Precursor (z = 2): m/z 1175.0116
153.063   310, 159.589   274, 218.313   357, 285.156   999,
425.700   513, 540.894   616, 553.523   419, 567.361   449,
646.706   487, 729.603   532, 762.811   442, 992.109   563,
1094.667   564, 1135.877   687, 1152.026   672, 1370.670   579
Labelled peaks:
b3 +NGL 285.156
Candidate peptides:
- NGLVEGTEQQEEEEMDEQVR, 0.60
Measured neutral mass: 2348.009 Da

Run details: Material from Mus musculus was analysed. Experimental condition: material: RNA pull-down eluate from differentiated neuronal cell lysate; extract: desthiobiotinylated RNA affinity purification. Digest: trypsin. Data acquired on Q Exactive HF. Fragment m/z values are singly charged equivalents where a charge could be assigned, and as recorded otherwise.